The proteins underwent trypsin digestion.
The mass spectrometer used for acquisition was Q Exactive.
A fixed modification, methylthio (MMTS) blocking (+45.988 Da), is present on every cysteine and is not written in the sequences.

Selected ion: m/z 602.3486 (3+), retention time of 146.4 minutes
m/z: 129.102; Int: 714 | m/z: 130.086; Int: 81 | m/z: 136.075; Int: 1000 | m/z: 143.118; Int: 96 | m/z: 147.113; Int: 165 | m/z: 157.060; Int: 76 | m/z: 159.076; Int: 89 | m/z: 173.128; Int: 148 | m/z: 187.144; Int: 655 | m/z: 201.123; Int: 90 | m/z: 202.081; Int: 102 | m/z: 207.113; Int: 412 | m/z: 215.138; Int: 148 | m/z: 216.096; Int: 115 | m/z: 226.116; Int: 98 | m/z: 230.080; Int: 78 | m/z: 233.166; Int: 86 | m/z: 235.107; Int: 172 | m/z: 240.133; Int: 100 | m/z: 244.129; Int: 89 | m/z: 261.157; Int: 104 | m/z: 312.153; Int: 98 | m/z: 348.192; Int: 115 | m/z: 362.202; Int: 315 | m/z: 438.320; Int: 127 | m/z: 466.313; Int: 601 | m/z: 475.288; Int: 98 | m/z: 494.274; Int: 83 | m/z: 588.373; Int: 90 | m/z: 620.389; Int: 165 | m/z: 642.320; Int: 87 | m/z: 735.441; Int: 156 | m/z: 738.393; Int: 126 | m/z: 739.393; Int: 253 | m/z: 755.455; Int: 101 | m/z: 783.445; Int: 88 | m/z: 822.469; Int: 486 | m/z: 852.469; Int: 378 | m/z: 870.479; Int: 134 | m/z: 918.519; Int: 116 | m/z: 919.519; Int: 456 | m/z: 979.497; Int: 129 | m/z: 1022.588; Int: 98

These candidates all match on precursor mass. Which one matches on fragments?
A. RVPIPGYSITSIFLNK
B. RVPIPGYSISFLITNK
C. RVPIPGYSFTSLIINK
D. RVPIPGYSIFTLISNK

Option B. Matched b and y ions by option: 8 for A, 12 for B, 7 for C and 9 for D.

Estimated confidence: 99%
Peak assignments: y1-18 at 129.102; y1-17 at 130.086; Imm-Y at 136.075; y1 at 147.113; int. SI-28 at 173.128; int. IT-28 at 187.144; int. SI at 201.123; int. SF-28 at 207.113; int. IT at 215.138; int. TN at 216.096; int. SF at 235.107; y2-17 at 244.129; y2 at 261.157; int. ISF at 348.192; y3 at 362.202; a4 at 438.320; b4 at 466.313; y4 at 475.288; y5 at 588.373; b6 at 620.389; y6 at 735.441; a7 at 755.455; b7 at 783.445; y7 at 822.469; b8-18 at 852.469; b8 at 870.479; y8-17 at 918.519; y9 at 1022.588